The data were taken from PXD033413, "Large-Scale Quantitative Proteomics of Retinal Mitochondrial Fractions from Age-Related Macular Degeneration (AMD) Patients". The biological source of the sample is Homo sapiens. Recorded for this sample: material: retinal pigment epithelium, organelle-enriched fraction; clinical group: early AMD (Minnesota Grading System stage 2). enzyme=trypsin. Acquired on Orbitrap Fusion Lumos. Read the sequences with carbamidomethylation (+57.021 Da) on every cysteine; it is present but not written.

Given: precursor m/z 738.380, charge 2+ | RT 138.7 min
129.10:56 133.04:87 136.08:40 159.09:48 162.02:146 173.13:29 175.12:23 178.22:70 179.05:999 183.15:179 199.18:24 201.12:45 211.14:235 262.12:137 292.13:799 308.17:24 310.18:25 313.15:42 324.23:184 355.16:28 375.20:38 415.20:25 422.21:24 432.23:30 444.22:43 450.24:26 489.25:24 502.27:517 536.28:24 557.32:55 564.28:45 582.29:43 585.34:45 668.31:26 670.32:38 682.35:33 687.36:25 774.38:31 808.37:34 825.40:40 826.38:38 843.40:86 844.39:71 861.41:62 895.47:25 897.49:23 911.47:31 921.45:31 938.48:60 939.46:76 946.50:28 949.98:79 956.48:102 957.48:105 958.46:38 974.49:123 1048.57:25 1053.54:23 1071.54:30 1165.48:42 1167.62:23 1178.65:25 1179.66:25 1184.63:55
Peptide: FNIGGPTSSIPILC (very high)
PTMs: only the fixed ones
Share of listed intensity explained: 74%
Bond coverage: 11 of 13
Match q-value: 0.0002
Taxon: Homo sapiens
Specificity: one end was not made by the enzyme
Residues the ladder does not order: F1-N2, P6-T7
Assignments:
y1 179.05
y2 292.13
y4 502.27
b2 262.12
b3 375.20
b4 432.23
b5 489.25
b7 687.36
b8 774.38
b9 861.41
b10 974.49
b11 1071.54
b12 1184.63
b4-NH3 415.20
b7-NH3 670.32
b9-H2O 843.40
b9-NH3 844.39
b10-H2O 956.48
b10-NH3 957.48
b11-H2O 1053.54
b12-NH3 1167.62
a10 946.50
internal SI-CO 173.13
internal IP-CO 183.15
internal SI 201.12
internal IP 211.14
internal GGPT 313.15
internal IPI 324.23
imm(C(cam)) 133.04